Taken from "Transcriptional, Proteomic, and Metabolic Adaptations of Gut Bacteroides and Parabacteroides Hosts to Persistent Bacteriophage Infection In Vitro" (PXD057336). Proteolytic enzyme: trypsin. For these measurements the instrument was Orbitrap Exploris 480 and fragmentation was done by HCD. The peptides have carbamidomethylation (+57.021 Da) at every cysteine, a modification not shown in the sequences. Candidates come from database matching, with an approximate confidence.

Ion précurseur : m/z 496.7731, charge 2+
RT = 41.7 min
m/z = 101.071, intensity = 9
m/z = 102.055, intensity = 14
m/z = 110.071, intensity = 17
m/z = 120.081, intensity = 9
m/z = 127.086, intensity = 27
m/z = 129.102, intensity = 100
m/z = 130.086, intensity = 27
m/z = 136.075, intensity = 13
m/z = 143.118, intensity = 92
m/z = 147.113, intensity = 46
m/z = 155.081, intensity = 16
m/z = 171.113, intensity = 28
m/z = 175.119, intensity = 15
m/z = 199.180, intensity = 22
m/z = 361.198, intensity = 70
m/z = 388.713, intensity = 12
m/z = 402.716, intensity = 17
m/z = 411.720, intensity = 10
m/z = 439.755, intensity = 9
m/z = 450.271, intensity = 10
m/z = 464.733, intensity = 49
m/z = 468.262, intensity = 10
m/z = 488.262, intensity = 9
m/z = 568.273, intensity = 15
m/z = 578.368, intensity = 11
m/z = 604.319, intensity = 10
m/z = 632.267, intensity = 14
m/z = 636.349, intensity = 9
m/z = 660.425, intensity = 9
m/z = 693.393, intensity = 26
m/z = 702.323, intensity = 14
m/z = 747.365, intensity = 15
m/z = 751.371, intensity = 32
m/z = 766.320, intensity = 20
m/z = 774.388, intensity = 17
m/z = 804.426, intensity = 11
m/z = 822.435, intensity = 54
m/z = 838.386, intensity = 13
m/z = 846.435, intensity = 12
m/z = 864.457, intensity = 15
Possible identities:
1. GLEDKGFVK: confident, 99%
Modifications: none | Formula: C45H73N11O14 | Calculated mass: 991.5338 Da | Precursor mass error: -2.2 ppm | Explained intensity: 54% | Backbone bonds with an ion: 7 of 8 | Stretches of unproven order: G6-F7
Explained peaks:
102.055	imm(E)
120.081	imm(F)
129.102	y_1-H2O+
130.086	y_1-NH3+
143.118	a_2+
147.113	y_1+
171.113	b_2+
402.716	y_7-H2O++
411.720	y_7++
450.271	y_4+
468.262	y_8++
488.262	prec-NH3++
578.368	y_5+
693.393	y_6+
747.365	b_7+
804.426	y_7-H2O+
822.435	y_7+
846.435	b_8+